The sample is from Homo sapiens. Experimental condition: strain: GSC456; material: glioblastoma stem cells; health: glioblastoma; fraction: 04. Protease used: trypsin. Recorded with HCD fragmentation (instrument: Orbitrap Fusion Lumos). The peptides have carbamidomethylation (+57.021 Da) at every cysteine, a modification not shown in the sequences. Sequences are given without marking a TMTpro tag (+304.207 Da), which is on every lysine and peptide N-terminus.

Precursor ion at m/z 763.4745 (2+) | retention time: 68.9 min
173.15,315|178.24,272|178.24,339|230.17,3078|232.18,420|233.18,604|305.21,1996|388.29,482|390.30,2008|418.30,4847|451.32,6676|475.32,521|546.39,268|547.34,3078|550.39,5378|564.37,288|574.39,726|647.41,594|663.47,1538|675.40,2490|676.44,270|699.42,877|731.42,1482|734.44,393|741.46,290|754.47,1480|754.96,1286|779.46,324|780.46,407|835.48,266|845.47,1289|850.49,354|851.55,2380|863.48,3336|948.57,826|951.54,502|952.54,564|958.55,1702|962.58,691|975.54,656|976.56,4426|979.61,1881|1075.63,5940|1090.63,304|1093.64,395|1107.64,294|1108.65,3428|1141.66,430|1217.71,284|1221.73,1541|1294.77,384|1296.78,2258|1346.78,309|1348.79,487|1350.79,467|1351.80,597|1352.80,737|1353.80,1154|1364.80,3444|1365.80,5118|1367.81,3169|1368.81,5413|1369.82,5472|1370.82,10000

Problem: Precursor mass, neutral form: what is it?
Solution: Neutral mass: 1524.934 Da; formula: (m/z − 1.00728) × 2.

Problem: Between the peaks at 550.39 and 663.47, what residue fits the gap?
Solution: Peak-to-peak difference 113.08; matches leucine or isoleucine (L/I), residue mass 113.08.

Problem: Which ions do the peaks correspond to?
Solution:
- y1+ +K, 451.32
- y2+ +V, 550.39
- y3+ +I, 663.47
- y5+ +ST, 851.55
- y6+ +Q, 979.61
- y7+ +E, 1108.65
- b1+ +L, 418.30
- b2+ +E, 547.34
- b3+ +Q, 675.40
- b5+ +ST, 863.48
- b6+ +I, 976.56
- b7+ +V, 1075.63
- y6-NH3+, 962.58
- y7-H2O+, 1090.63
- b5-H2O+, 845.47
- b6-H2O+, 958.55
- a1+, 390.30
- a3+, 647.41
- a5+, 835.48
- a6+, 948.57
- precursor-H2O++, 754.47
- precursor-NH3++, 754.96
- whole tag, 305.21

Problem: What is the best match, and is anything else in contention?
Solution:
* LEQSTIVK (near certain)
Likely co-fragmented peptide: LGVTANDVK, 2+, precursor 762.97. Ions: b2+ 475.32, b3+ 574.39, y4+ 779.46, y5+ 850.49, y6+ 951.54, b7+ 975.54, y8+ 1107.64